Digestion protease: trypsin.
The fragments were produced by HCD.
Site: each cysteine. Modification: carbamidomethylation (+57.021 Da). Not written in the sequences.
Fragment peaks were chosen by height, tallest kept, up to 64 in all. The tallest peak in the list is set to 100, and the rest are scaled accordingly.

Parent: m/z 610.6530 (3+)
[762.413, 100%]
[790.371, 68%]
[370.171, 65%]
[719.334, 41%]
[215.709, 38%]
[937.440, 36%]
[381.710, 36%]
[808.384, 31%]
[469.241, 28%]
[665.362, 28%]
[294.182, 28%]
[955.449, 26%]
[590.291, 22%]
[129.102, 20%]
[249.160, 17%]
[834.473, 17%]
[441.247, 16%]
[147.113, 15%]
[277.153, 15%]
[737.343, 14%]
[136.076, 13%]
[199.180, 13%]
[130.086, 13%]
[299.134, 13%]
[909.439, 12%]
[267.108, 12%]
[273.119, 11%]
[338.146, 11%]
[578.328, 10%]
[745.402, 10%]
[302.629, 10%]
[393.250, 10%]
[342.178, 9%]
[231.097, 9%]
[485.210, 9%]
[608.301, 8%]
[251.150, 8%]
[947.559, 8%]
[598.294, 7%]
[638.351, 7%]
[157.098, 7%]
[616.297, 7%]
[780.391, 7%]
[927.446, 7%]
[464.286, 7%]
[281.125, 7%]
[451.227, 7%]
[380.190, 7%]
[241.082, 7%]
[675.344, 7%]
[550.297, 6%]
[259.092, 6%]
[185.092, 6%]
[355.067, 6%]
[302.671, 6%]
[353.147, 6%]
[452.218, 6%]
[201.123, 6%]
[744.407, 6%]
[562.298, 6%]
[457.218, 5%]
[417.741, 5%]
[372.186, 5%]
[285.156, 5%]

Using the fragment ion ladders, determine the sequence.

The precursor at m/z 610.6530 with charge 3+ has a neutral mass of 1828.937 Da.

The y series is read from the C-terminus and starts from water plus a proton (19.018):
y1 147.113: +128.095 = K
y2 294.182: +147.069 = F
y3 393.250: +99.068 = V
y4 464.286: +71.036 = A
y5 578.328: +114.042 = N
y6 665.362: +87.034 = S
y7 762.413: +97.051 = P
From the end of the y ladder to the whole peptide (MH+): 1067.53 = a stretch that the mass alone does not identify

For the b series, read from the N-terminus and start from a proton (1.007):
b2 259.092: +258.085 = possibly E + E
b 608.301: +349.209 = a stretch that the mass alone does not identify
b 737.343: +129.042 = E
b 808.384: +71.041 = A
b 955.449: +147.065 = F

From b 955.449, y 762.413 and the neutral mass: 113.09 = L/I

These steps get as far as <258.085><349.209>EAFLPSNAVFK, leaving the gaps open. Read L as L or I.

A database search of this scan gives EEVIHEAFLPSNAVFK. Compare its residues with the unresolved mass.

258.085 Da is EE, whose residues add up to 258.085.
349.209 Da is VIH, whose residues add up to 349.211.
Whole peptide: calculated 1828.936 Da, measured 1828.937.

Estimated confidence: 99%
Annotated peaks:
m/z 129.102: y1-H2O
m/z 130.086: y1-NH3
m/z 147.113: y1
m/z 157.098: int(PS-CO)
m/z 185.092: int(PS)
m/z 231.097: a2
m/z 241.082: b2-H2O
m/z 251.150: int(IH)
m/z 259.092: b2
m/z 267.108: int(HE)
m/z 273.119: int(SNA)
m/z 277.153: y2-NH3
m/z 281.125: int(PSN-H2O)
m/z 285.156: int(NAV)
m/z 294.182: y2
m/z 299.134: int(PSN)
m/z 338.146: int(HEA)
m/z 370.171: int(PSNA)
m/z 372.186: int(SNAV)
m/z 380.190: int(IHE)
m/z 381.710: y7++
m/z 393.250: y3
m/z 451.227: int(IHEA)
m/z 464.286: y4
m/z 469.241: int(PSNAV)
m/z 485.210: int(HEAF)
m/z 578.328: y5
m/z 590.291: b5-H2O
m/z 608.301: b5
m/z 665.362: y6
m/z 719.334: b6-H2O
m/z 737.343: b6
m/z 744.407: y7-H2O
m/z 762.413: y7
m/z 780.391: a7
m/z 790.371: b7-H2O
m/z 808.384: b7
m/z 937.440: b8-H2O
m/z 955.449: b8